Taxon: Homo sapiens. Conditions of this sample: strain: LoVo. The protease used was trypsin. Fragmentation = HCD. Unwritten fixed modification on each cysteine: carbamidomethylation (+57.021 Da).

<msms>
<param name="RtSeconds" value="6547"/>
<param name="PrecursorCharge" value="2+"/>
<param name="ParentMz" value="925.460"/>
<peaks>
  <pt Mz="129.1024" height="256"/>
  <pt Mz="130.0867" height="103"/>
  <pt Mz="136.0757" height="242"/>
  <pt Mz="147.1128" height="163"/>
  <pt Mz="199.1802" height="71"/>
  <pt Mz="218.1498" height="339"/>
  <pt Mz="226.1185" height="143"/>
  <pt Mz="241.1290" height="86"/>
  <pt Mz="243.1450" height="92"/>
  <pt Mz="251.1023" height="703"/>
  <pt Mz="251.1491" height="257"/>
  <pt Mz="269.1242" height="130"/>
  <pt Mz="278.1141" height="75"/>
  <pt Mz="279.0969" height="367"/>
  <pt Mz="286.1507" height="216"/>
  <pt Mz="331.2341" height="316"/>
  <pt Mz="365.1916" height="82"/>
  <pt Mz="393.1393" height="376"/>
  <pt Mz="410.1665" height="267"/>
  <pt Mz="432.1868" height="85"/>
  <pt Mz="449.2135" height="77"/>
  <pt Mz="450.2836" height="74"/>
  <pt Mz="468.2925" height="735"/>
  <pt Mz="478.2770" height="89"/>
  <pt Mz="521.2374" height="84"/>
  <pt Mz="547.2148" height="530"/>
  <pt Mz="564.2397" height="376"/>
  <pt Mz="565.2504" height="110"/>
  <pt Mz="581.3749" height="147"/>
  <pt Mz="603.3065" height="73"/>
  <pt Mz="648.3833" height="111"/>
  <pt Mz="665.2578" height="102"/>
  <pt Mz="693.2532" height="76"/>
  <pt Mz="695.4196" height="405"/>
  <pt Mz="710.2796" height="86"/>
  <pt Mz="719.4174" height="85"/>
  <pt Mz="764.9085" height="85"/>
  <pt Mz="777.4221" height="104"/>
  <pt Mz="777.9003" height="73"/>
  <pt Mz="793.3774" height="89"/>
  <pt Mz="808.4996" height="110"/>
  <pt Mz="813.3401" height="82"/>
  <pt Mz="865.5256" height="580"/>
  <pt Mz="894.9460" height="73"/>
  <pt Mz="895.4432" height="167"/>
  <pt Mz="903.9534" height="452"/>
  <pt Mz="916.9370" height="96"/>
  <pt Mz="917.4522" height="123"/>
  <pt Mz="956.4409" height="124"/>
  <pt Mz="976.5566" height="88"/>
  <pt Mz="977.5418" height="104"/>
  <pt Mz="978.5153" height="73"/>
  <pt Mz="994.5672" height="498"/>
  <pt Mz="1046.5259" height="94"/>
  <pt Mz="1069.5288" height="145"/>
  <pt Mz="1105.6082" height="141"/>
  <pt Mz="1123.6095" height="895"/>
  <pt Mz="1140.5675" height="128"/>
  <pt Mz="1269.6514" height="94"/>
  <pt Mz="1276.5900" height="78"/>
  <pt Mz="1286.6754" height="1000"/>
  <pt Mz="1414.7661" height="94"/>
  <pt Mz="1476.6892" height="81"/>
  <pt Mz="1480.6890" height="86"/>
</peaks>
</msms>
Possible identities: {"[Carbamyl]-DYNKYEEGINIHLAK": "95%"}
PTMs: carbamylation on the N-terminus; Chemical formula: C82H124N22O27; Calculated monoisotopic mass: 1848.9006 Da; Species: Homo sapiens; Observed mass: 1848.905 Da
Peak annotations:
m/z 129.1024: y1-H2O
m/z 130.0867: y1-NH3
m/z 136.0757: imm Y
m/z 147.1128: y1
m/z 218.1498: y2
m/z 243.1450: internal-NK
m/z 251.1491: internal-IH
m/z 278.1141: internal-YN
m/z 331.2341: y3
m/z 365.1916: internal-NIH
m/z 450.2836: y4-H2O
m/z 468.2925: y4
m/z 478.2770: internal-INIH
m/z 547.2148: b4-NH3
m/z 564.2397: b4
m/z 581.3749: y5
m/z 695.4196: y6
m/z 710.2796: b5-NH3
m/z 764.9085: y13(2+)
m/z 808.4996: y7
m/z 865.5256: y8
m/z 916.9370: precursor-NH3(2+)
m/z 976.5566: y9-H2O
m/z 977.5418: y9-NH3
m/z 994.5672: y9
m/z 1105.6082: y10-H2O
m/z 1123.6095: y10
m/z 1269.6514: y11-NH3
m/z 1286.6754: y11
m/z 1414.7661: y12